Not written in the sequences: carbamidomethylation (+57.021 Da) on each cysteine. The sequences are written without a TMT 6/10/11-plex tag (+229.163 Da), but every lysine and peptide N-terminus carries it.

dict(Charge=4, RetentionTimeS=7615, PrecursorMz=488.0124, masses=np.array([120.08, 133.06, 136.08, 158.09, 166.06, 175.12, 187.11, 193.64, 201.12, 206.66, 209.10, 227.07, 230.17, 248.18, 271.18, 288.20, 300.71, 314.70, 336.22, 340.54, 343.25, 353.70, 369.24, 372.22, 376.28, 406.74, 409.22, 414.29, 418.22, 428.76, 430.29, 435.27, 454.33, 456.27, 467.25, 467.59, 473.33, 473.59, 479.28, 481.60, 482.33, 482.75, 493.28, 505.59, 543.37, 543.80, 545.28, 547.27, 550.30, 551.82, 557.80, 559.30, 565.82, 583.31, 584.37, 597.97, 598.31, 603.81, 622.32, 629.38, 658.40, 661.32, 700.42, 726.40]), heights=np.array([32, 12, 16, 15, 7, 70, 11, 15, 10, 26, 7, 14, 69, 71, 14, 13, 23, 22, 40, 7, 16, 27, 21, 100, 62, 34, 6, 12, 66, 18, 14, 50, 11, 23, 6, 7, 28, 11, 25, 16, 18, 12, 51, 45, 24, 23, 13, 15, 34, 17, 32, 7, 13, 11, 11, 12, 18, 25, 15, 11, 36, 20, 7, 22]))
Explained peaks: [(175.12, "y1"), (288.20, "y2"), (435.27, "y3"), (550.30, "y4"), (353.70, "y5++"), (418.22, "y6++"), (482.75, "y7++"), (547.27, "y8++"), (603.81, "y9++"), (661.32, "y10++"), (193.64, "b1++"), (314.70, "b3++"), (372.22, "b4++"), (428.76, "b5++"), (493.28, "b6++"), (557.80, "b7++"), (622.32, "b8++"), (467.25, "b9+++"), (505.59, "b10+++"), (158.09, "y1-NH3"), (271.18, "y2-NH3"), (409.22, "y6-H2O++"), (482.33, "b2-NH3"), (726.40, "b4-NH3"), (120.08, "immonium F"), (230.17, "whole tag"), (467.59, "b9+++ isotope")]
Sequences that fit:
* RIEDLEEERDFLR, 99%
Modifications: only the fixed ones | Precursor mass error: -0.6 ppm | Backbone bonds with an ion: 11 of 12 | Taxon: Homo sapiens | Precursor neutral mass: 1948.020 Da | Order not shown by the fragments: I2-E3

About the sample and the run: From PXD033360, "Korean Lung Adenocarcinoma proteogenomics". The sample is from Homo sapiens. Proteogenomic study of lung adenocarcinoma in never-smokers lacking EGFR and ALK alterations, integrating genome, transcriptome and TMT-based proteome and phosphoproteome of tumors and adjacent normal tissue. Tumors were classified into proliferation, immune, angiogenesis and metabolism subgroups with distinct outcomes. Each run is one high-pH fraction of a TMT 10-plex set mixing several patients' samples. The sample: material: lung tissue; clinical group: never-smoker lung adenocarcinoma without EGFR or ALK alteration; extract: tryptic peptides, high-pH reversed-phase fraction, global proteome; fraction: 10. Protease used: trypsin. Tandem mass spectra were obtained on Q Exactive by means of HCD fragmentation.